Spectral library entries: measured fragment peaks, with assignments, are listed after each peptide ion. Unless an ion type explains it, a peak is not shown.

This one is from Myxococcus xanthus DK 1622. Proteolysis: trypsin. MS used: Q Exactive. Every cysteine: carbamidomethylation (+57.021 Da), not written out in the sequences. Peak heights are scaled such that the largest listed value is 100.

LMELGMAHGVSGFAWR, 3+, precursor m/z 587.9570
mass 217.1369, h 100, ion a2
mass 879.4460, h 80, ion y8
mass 508.7570, h 37, ion y9++
mass 723.3574, h 36, ion y6
mass 1016.5058, h 34, ion y9
mass 245.1317, h 31, ion b2
mass 175.1189, h 24, ion y1
mass 638.3055, h 24, ion y12++
mass 759.3682, h 23, ion y14++
mass 750.3614, h 20, ion y14-H2O++
mass 694.8472, h 20, ion y13++
mass 1087.5422, h 18, ion y10
mass 159.0918, h 16, ion Imm-W
mass 261.0901, h 15, ion internal-ME
mass 822.4261, h 15, ion y7
mass 374.1744, h 13, ion b3
mass 300.1545, h 12, ion internal-ELG
mass 824.8885, h 11, ion y15++
mass 636.3247, h 11, ion y5
mass 209.1033, h 10, ion internal-AH
mass 1275.6079, h 9, ion y12
mass 544.2764, h 9, ion b5
mass 432.2331, h 8, ion y3
Confidence in the match: 0.99

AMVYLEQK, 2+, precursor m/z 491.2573
mass 72.0816, h 100, ion Imm-V
mass 86.0971, h 72, ion Imm-L/I
mass 175.0899, h 61, ion a2
mass 203.0848, h 46, ion b2
mass 129.1024, h 33, ion y1-H2O
mass 680.3605, h 25, ion y5
mass 84.0814, h 24, ion Imm-K-NH3
mass 779.4290, h 20, ion y6
mass 136.0757, h 19, ion Imm-Y
mass 104.0532, h 17, ion Imm-M
mass 147.1127, h 14, ion y1
mass 517.3002, h 14, ion y4
mass 258.1446, h 14, ion y2-NH3
mass 275.1709, h 14, ion y2
mass 84.0450, h 12, ion Imm-E-H2O
mass 386.2029, h 11, ion y3-H2O
mass 263.1392, h 10, ion internal-VY
mass 235.1434, h 9, ion internal-VY-CO
mass 101.0713, h 8, ion Imm-Q
mass 130.0863, h 8, ion y1-NH3
mass 257.1604, h 7, ion y2-H2O
Confidence in the match: 0.99

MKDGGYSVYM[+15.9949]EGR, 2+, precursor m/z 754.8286
mass 1185.5206, h 100, ion y11-CH4SO
mass 1249.5088, h 99, ion y11
mass 1134.4812, h 51, ion y10
mass 260.1422, h 50, ion b2
mass 671.2834, h 40, ion y5
mass 793.3835, h 38, ion y7-CH4SO
mass 857.3820, h 38, ion y7
mass 175.1190, h 34, ion y1
mass 689.3103, h 34, ion y12++
mass 232.1403, h 21, ion y2
mass 375.1716, h 20, ion b3
mass 1020.4418, h 15, ion y8
mass 1077.4666, h 15, ion y9
mass 739.3088, h 12, ion b7
Confidence in the match: 0.99

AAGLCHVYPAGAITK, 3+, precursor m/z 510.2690
mass 115.0870, h 100, ion a2
mass 136.0758, h 59, ion Imm-Y
mass 143.0816, h 53, ion b2
mass 129.1024, h 52, ion y1-H2O
mass 657.3936, h 51, ion y7
mass 248.1605, h 41, ion y2
mass 110.0717, h 37, ion Imm-H
mass 820.4563, h 33, ion y8
mass 147.1128, h 26, ion y1
mass 297.1560, h 20, ion internal-PAGA
mass 130.0864, h 18, ion y1-NH3
mass 133.0431, h 16, ion Imm-C(cam)
mass 693.8627, h 15, ion y13++
mass 298.0970, h 15, ion internal-CH
mass 489.3033, h 14, ion y5
mass 919.5251, h 13, ion y9
mass 468.2015, h 13, ion internal-GLCH
mass 397.1644, h 12, ion internal-CHV
mass 215.1391, h 12, ion internal-IT
mass 410.2389, h 12, ion internal-PAGAI
mass 329.2007, h 12, ion y7++
mass 560.3403, h 11, ion y6
mass 200.1027, h 11, ion b3
Confidence in the match: 0.99

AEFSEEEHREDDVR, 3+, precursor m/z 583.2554
mass 274.1873, h 100, ion y2
mass 173.0921, h 39, ion a2
mass 201.0869, h 35, ion b2
mass 175.1191, h 25, ion y1
mass 700.8081, h 24, ion y11++
mass 774.3424, h 24, ion y12++
mass 592.7711, h 8, ion y9++
mass 657.2926, h 8, ion y10++
mass 463.7238, h 4, ion y7++
mass 389.2151, h 3, ion y3
mass 257.1614, h 3, ion y2-NH3
mass 217.0811, h 3, ion internal-SE
Confidence in the match: 0.99

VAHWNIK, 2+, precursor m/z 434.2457
mass 72.0816, h 100, ion Imm-V
mass 86.0971, h 81, ion Imm-L/I
mass 110.0716, h 77, ion Imm-H
mass 349.1925, h 71, ion y5++
mass 129.1023, h 57, ion y1-H2O
mass 147.1128, h 46, ion y1
mass 84.0815, h 43, ion Imm-K-NH3
mass 130.0864, h 35, ion y1-NH3
mass 143.1179, h 34, ion a2
mass 384.7110, h 34, ion y6++
mass 560.3192, h 31, ion y4
mass 209.1036, h 18, ion internal-AH
mass 308.1714, h 16, ion b3
mass 171.1127, h 15, ion b2
mass 697.3785, h 14, ion y5
mass 301.1297, h 11, ion internal-WN
mass 374.2389, h 11, ion y3
mass 159.0916, h 10, ion Imm-W
mass 324.1447, h 10, ion internal-HW
mass 551.2719, h 9, ion internal-HWNI
mass 260.1960, h 9, ion y2
mass 438.1873, h 9, ion internal-HWN
Confidence in the match: 0.99